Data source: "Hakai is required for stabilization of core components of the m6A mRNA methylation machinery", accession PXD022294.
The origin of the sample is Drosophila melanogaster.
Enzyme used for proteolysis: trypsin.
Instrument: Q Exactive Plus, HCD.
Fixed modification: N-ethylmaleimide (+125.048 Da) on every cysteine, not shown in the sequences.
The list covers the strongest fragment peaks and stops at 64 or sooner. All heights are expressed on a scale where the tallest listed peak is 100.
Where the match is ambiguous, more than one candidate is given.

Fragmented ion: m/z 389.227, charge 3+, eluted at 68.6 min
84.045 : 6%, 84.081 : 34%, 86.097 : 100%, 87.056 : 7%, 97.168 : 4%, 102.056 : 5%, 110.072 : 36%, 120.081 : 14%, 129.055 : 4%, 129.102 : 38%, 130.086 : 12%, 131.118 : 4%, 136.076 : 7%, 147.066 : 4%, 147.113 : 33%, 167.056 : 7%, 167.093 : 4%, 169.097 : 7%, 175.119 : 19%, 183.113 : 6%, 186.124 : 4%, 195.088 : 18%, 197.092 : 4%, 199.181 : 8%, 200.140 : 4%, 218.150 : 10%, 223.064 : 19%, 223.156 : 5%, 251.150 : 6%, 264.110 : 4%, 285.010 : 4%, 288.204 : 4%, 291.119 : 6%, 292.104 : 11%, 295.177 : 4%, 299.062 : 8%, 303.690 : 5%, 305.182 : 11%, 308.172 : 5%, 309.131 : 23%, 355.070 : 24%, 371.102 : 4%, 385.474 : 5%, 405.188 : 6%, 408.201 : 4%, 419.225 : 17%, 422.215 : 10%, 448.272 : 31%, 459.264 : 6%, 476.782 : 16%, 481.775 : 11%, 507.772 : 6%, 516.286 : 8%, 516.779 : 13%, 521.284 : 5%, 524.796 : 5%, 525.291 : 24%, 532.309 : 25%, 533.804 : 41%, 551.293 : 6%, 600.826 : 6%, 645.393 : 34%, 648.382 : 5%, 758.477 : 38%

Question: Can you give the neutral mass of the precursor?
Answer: 1164.659 Da. Working: subtract the proton mass 1.00728 from the m/z, then multiply by 3.

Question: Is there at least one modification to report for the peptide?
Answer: No.

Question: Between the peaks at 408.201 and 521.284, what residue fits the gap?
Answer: With a residue mass of 113.084, leucine or isoleucine (L/I) matches the gap of 113.083.

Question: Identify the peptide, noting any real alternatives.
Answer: VNGHLLLNSAK, very high

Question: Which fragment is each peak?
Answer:
imm L/I 86.097
y10(2+) 533.804
y7 758.477
y1-18 129.102
imm H 110.072
imm K-17 84.081
y6 645.393
y1 147.113
y8(2+) 448.272
y5 532.309
y10-17(2+) 525.291
int NGH 309.131
int GH 195.088
y4 419.225
y9(2+) 476.782
y1-17 130.086
y3 305.182
int NGHL 422.215
y2 218.150
imm N 87.056
int HL 251.150
int GHL 308.172
y10-18(2+) 524.796
b5 521.284
int HL-28 223.156
b4 408.201
y2-18 200.140
a2 186.124
int GH-28 167.093
b2-17 197.092

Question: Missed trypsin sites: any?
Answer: Zero missed sites.

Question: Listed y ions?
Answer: y1, y2, y3, y4, y5, y6, y7, y8, y9 and y10.